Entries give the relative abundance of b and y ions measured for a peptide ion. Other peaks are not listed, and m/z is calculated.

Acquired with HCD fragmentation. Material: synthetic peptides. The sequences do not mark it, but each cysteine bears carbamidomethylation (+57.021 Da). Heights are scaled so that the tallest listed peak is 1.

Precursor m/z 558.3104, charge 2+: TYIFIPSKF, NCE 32
- peak 166.086 / 0.06 <y1>
- peak 265.118 / 0.55 <b2>
- peak 294.181 / 0.14 <y2>
- peak 378.202 / 0.15 <b3>
- peak 381.213 / 0.06 <y3>
- peak 478.266 / 1.00 <y4>
- peak 525.271 / 0.04 <b4>
- peak 591.350 / 0.20 <y5>
- peak 638.355 / 0.01 <b5>
- peak 738.419 / 0.17 <y6>
- peak 851.503 / 0.24 <y7>
- peak 1014.566 / 0.01 <y8>

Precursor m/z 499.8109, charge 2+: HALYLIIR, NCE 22
- peak 175.119 / 0.05 <y1>
- peak 209.103 / 0.85 <b2>
- peak 288.203 / 0.01 <y2>
- peak 322.187 / 0.15 <b3>
- peak 401.287 / 0.04 <y3>
- peak 485.251 / 0.06 <b4>
- peak 514.371 / 0.10 <y4>
- peak 598.335 / 0.04 <b5>
- peak 677.434 / 0.35 <y5>
- peak 711.419 / 0.06 <b6>
- peak 790.519 / 1.00 <y6>
- peak 824.503 / 0.05 <b7>
- peak 861.556 / 0.53 <y7>

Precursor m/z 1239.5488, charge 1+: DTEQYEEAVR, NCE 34
- peak 175.119 / 0.79 <y1>
- peak 217.082 / 0.06 <b2>
- peak 274.187 / 0.08 <y2>
- peak 345.224 / 0.54 <y3>
- peak 346.124 / 0.11 <b3>
- peak 474.183 / 0.33 <b4>
- peak 474.267 / 0.53 <y4>
- peak 603.310 / 0.06 <y5>
- peak 637.246 / 0.23 <b5>
- peak 766.289 / 0.09 <b6>
- peak 894.432 / 0.39 <y7>
- peak 895.332 / 0.12 <b7>
- peak 966.369 / 0.11 <b8>
- peak 1023.474 / 0.05 <y8>
- peak 1065.437 / 0.02 <b9>
- peak 1124.522 / 1.00 <y9>

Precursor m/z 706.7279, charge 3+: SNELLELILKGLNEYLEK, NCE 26
- peak 147.113 / 0.04 <y1>
- peak 202.082 / 0.33 <b2>
- peak 331.125 / 0.26 <b3>
- peak 444.209 / 0.18 <b4>
- peak 547.298 / 0.12 <y9++>
- peak 557.293 / 0.03 <b5>
- peak 603.840 / 0.05 <y10++>
- peak 660.382 / 0.15 <y11++>
- peak 716.924 / 0.17 <y12++>
- peak 781.445 / 0.54 <y13++>
- peak 837.987 / 1.00 <y14++>
- peak 894.529 / 0.63 <y15++>
- peak 959.051 / 0.66 <y16++>
- peak 965.494 / 0.16 <y8>

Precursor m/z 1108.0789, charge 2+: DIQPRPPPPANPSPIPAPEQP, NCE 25
- peak 244.129 / 0.10 <y2>
- peak 357.177 / 0.04 <b3>
- peak 470.225 / 0.80 <y4>
- peak 541.262 / 0.03 <y5>
- peak 610.331 / 0.23 <b5>
- peak 638.314 / 0.97 <y6>
- peak 789.425 / 0.05 <b15++>
- peak 848.451 / 0.13 <y8>
- peak 873.470 / 0.04 <b17++>
- peak 921.997 / 0.03 <b18++>
- peak 929.994 / 0.22 <y18++>
- peak 986.518 / 0.03 <b19++>
- peak 1032.536 / 0.20 <y10>
- peak 1050.547 / 0.20 <b20++>
- peak 1050.565 / 0.20 <y20++>
- peak 1069.579 / 0.08 <b10>
- peak 1146.579 / 0.04 <y11>
- peak 1183.622 / 0.34 <b11>
- peak 1367.707 / 0.17 <b13>
- peak 1577.844 / 1.00 <b15>
- peak 1605.827 / 0.11 <y16>
- peak 1745.933 / 0.41 <b17>

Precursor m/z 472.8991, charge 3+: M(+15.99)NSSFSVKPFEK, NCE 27
- peak 147.113 / 0.29 <y1>
- peak 260.642 / 0.13 <y4++>
- peak 262.086 / 0.21 <b2>
- peak 276.155 / 0.10 <y2>
- peak 324.689 / 0.12 <y5++>
- peak 349.118 / 0.07 <b3>
- peak 374.224 / 0.08 <y6++>
- peak 417.740 / 0.39 <y7++>
- peak 423.224 / 0.07 <y3>
- peak 436.150 / 0.03 <b4>
- peak 491.274 / 0.47 <y8++>
- peak 520.277 / 1.00 <y4>
- peak 534.790 / 0.49 <y9++>
- peak 578.306 / 0.90 <y10++>
- peak 635.327 / 0.44 <y11++>
- peak 648.372 / 0.26 <y5>
- peak 747.440 / 0.10 <y6>
- peak 769.319 / 0.01 <b7>
- peak 834.472 / 0.18 <y7>
- peak 981.540 / 0.05 <y8>
- peak 1068.572 / 0.03 <y9>

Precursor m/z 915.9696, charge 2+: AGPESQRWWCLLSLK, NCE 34
- peak 147.113 / 0.92 <y1>
- peak 226.119 / 0.48 <b3>
- peak 260.197 / 0.57 <y2>
- peak 347.229 / 1.00 <y3>
- peak 456.720 / 0.10 <b8++>
- peak 460.313 / 0.38 <y4>
- peak 549.759 / 0.10 <b9++>
- peak 573.397 / 0.10 <y5>
- peak 629.775 / 0.71 <b10++>
- peak 686.317 / 0.32 <b11++>
- peak 726.353 / 0.31 <b7>
- peak 733.428 / 0.22 <y6>
- peak 742.859 / 0.09 <b12++>
- peak 786.375 / 0.22 <b13++>
- peak 851.940 / 0.23 <y13++>
- peak 880.451 / 0.24 <y14++>
- peak 912.432 / 0.21 <b8>
- peak 919.507 / 0.08 <y7>
- peak 1098.512 / 0.48 <b9>
- peak 1258.542 / 0.30 <b10>
- peak 1371.626 / 0.45 <b11>
- peak 1484.710 / 0.41 <b12>
- peak 1571.742 / 0.32 <b13>
- peak 1684.826 / 0.08 <b14>